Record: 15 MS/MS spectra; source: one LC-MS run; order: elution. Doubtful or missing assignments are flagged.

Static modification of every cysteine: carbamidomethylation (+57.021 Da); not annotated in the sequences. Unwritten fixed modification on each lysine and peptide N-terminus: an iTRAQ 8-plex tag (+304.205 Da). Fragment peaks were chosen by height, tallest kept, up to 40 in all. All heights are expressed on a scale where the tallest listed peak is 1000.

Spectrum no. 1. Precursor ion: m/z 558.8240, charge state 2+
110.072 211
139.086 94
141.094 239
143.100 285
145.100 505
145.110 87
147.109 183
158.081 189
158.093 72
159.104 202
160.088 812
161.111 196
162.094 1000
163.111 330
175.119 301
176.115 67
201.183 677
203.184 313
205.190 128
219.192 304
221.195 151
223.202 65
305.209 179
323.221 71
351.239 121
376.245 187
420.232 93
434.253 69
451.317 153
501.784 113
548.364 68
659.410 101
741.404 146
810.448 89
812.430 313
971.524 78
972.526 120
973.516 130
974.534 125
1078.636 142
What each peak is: no assignments
ID: no reliable match
Measured neutral mass: 1115.633 Da

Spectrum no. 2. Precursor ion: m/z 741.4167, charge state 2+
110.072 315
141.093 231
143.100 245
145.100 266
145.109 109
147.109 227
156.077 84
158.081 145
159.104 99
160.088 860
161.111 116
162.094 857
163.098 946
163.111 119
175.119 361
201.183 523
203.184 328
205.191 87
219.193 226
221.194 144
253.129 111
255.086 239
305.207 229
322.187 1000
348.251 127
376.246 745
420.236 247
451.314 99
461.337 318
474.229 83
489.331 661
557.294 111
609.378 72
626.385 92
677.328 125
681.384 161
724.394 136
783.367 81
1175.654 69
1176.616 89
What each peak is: no assignments
ID: none found
Measured neutral mass: 1480.819 Da

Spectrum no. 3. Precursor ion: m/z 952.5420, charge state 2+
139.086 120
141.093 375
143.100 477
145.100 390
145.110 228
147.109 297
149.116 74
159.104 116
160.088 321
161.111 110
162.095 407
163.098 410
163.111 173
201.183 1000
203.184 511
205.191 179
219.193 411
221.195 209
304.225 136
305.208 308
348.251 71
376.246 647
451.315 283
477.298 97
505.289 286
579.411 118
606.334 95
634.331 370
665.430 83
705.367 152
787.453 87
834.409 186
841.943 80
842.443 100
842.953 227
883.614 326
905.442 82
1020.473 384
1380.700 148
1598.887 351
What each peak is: no assignments
ID: unassigned
Measured neutral mass: 1903.069 Da

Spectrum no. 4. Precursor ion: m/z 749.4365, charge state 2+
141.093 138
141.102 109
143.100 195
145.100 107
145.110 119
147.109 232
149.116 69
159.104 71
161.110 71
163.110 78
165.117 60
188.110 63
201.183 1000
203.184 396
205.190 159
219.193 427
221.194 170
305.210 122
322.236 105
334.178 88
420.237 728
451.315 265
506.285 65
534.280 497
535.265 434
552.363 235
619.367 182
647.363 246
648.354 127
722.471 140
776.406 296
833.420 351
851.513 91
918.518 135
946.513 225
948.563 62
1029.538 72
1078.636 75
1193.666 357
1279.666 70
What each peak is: 451.315 = y1, 851.513 = y5, 1078.636 = y7, 420.237 = b1, 534.280 = b2, 647.363 = b3, 918.518 = b6, 1029.538 = b7-H2O, 506.285 = a2, 619.367 = a3, 305.210 = whole tag
ID: DNLTAVEK (prob. 0.60) or none of these (prob. 0.40)
Measured neutral mass: 1496.858 Da

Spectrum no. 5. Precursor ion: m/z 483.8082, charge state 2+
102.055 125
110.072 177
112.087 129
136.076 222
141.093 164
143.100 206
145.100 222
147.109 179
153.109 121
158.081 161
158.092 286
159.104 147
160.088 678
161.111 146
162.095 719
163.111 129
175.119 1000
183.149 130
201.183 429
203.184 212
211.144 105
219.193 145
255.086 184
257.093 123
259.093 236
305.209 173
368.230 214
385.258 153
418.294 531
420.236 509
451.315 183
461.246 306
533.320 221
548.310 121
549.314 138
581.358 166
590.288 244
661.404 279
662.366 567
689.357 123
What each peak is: no assignments
ID: not identified
Measured neutral mass: 965.602 Da

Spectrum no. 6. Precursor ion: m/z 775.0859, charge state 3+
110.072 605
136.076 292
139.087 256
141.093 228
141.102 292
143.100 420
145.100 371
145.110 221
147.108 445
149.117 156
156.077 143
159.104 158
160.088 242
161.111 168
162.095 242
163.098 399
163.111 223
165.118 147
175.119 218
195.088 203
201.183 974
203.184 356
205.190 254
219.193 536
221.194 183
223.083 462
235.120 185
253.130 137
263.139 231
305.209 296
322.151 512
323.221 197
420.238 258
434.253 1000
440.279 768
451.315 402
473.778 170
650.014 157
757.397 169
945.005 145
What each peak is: no assignments
ID: no confident match
Measured neutral mass: 2322.236 Da

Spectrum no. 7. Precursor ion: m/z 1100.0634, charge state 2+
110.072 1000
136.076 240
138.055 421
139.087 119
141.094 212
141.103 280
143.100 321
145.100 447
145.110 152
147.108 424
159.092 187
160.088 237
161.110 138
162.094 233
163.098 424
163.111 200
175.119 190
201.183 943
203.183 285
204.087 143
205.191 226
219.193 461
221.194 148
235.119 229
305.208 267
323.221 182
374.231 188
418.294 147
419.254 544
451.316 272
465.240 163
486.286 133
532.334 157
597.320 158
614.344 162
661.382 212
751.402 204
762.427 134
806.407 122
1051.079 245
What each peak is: no assignments
ID: unidentified
Measured neutral mass: 2198.112 Da

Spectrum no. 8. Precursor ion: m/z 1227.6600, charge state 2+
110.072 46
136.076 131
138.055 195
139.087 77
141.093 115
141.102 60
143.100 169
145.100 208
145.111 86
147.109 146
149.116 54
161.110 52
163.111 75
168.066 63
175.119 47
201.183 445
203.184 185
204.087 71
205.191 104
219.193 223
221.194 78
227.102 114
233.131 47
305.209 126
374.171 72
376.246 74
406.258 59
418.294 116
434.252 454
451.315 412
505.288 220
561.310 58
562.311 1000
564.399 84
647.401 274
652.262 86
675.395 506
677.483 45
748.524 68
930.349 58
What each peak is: no assignments
ID: not identified
Measured neutral mass: 2453.305 Da

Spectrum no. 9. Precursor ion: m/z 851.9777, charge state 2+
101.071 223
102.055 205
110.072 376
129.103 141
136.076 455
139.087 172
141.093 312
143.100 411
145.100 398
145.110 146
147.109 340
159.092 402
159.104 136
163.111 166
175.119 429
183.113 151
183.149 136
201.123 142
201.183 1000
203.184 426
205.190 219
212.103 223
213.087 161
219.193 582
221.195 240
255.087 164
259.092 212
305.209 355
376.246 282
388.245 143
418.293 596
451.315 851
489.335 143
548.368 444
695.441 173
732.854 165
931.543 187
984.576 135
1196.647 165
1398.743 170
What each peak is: 175.119 = y1, 984.576 = y8, 1196.647 = y10, 931.543 = b6
ID: TTPDVIFVFGFR (prob. 0.65) or none of these (prob. 0.35)
Measured neutral mass: 1701.941 Da

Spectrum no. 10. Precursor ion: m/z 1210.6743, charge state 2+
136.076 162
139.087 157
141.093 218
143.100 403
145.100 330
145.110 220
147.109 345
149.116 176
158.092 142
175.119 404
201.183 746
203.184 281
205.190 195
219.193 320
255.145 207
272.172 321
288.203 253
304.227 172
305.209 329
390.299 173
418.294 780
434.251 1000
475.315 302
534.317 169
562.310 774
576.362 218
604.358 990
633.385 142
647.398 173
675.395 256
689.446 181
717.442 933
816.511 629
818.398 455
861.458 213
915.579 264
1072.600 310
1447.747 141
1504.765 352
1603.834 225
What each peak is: no assignments
ID: no reliable match
Measured neutral mass: 2419.334 Da
Some peaks fit a peptide that may have been co-isolated: LGELVVGPYDNTVVLEELR (2+), giving 175.119 = y1, 288.203 = y2, 475.315 = b2, 604.358 = b3, 717.442 = b4, 816.511 = b5, 915.579 = b6, 1072.600 = y9, 1447.747 = y12, 1504.765 = y13, 1603.834 = y14

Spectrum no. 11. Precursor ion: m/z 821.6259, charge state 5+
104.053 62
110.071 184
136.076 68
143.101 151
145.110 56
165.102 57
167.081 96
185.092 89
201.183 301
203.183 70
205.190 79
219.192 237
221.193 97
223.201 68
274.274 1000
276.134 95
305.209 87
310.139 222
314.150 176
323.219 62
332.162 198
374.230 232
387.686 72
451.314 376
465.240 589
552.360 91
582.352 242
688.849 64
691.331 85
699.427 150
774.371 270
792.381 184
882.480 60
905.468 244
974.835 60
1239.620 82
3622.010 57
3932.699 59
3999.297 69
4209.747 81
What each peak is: no assignments
ID: none found
Measured neutral mass: 4103.093 Da

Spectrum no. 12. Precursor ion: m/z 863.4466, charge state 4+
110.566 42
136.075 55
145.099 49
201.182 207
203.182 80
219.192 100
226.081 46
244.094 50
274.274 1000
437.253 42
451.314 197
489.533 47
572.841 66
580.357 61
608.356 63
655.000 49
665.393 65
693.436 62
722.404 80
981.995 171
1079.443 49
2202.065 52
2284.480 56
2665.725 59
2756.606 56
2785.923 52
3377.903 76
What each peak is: no assignments
ID: unassigned
Measured neutral mass: 3449.757 Da

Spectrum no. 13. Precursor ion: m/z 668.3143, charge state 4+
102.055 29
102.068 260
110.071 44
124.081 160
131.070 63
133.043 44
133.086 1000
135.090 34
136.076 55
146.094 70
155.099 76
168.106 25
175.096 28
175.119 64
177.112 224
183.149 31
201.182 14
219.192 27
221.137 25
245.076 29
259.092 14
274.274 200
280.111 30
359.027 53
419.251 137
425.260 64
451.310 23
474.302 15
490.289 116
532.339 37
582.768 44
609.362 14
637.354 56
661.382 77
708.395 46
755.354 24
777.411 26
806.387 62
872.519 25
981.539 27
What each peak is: no assignments
ID: no peptide assigned
Measured neutral mass: 2669.228 Da

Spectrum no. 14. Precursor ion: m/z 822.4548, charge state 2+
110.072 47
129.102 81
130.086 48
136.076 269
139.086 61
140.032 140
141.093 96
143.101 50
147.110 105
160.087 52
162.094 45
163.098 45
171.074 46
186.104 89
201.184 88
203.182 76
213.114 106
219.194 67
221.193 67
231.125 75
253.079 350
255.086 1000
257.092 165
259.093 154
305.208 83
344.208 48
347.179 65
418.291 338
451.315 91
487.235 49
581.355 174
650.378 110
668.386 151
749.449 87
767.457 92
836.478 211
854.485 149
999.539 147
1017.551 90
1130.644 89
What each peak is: no assignments
ID: none found
Measured neutral mass: 1642.895 Da

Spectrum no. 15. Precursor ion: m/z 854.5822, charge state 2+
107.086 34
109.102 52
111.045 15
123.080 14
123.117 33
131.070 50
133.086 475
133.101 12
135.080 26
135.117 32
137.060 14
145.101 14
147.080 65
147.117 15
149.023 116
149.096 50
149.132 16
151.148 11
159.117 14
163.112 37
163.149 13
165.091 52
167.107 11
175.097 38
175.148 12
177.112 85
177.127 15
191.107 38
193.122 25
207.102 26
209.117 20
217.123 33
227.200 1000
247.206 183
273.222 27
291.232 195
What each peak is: no assignments
ID: no reliable match
Measured neutral mass: 1707.150 Da

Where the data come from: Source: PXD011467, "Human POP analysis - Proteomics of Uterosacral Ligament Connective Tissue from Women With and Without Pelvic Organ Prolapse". Organism of origin: Homo sapiens. Experimental condition: material: uterosacral ligament connective tissue. Protein digestion was performed with trypsin. The peptides were measured on Q Exactive.